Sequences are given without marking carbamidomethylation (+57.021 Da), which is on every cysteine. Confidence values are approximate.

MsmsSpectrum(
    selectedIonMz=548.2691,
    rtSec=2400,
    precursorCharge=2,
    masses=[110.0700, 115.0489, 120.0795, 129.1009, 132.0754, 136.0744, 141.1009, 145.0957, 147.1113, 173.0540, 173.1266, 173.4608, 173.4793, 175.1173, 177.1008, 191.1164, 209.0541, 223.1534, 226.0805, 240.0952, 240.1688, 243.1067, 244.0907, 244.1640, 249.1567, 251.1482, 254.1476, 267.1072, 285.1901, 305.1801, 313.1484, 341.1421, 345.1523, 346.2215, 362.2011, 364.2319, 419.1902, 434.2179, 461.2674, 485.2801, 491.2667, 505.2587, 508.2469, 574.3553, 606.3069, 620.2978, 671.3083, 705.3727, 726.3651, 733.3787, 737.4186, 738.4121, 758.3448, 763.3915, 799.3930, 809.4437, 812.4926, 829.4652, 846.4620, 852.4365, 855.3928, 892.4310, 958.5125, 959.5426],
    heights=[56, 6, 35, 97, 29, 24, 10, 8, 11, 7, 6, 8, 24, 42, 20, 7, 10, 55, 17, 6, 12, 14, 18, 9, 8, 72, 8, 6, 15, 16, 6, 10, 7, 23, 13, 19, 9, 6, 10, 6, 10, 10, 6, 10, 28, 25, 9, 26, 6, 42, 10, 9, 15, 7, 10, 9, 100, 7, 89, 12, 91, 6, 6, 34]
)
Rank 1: GDAFVTAETGK
Confidence: 0.90
Not ruled out: none found
PTMs: none; Formula: C47H74N12O18; Calculated monoisotopic mass: 1094.5244 Da; Explained intensity: 21%; Cleavages seen: 8 of 10; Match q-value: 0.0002; Observed mass: 1094.524 Da
Ions assigned:
147.1113	y1
305.1801	y3
434.2179	y4
505.2587	y5
606.3069	y6
705.3727	y7
852.4365	y8
173.0540	b2
244.0907	b3
129.1009	y1-H2O
226.0805	b3-H2O
120.0795	imm F
Probably co-isolated: HLIIGVSSDR, charge 2, m/z 548.81; its peaks: y1 175.1173, b2 251.1482, b3 364.2319, y6 620.2978, y7 733.3787, y8 846.4620, y9 959.5426

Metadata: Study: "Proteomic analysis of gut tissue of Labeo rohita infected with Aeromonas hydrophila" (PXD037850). Sample species: Labeo rohita. Sample details: material: intestine tissue; treatment: vehicle (PBS injection); time: 48 hours post infection. Digestion of the proteins employed trypsin. Note that the data were acquired on Orbitrap Fusion with HCD fragmentation.